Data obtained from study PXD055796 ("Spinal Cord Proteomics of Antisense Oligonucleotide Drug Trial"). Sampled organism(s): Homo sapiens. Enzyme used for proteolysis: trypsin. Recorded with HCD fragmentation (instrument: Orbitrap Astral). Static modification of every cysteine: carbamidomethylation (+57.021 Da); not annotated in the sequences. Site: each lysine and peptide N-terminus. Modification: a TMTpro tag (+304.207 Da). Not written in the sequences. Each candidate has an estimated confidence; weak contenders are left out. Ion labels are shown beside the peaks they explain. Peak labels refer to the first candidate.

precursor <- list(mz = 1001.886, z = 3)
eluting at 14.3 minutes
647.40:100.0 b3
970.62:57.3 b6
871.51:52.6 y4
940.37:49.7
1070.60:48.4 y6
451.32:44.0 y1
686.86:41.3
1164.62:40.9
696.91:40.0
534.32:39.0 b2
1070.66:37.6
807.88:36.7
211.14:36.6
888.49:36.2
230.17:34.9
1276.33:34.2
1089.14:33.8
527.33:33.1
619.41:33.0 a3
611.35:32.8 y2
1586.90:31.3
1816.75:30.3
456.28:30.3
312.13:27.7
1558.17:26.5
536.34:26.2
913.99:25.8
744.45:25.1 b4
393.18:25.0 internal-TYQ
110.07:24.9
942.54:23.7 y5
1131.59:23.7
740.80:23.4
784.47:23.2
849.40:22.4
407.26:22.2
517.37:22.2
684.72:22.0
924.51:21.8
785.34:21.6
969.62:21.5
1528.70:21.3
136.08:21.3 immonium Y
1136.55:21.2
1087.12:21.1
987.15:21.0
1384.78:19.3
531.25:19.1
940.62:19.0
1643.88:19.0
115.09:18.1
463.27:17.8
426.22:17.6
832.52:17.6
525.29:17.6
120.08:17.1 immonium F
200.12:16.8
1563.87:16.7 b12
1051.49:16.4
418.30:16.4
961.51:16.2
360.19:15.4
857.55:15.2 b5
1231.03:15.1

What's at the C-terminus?
K (lysine).

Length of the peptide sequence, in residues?
Length: 22 residues.

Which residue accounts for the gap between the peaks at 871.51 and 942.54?
It works out to 71.03, which fits alanine (A) (residue mass 71.04).

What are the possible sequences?
1. TQIPILTYQGGSVEAAQAFLCK: very strong

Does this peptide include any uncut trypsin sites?
Missed cleavages: none.

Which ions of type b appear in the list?
b2, b3, b4, b5, b6 and b12.

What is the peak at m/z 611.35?
The ion at m/z 611.35 is y2, corresponding to the last 2 residues (CK), charge 1+.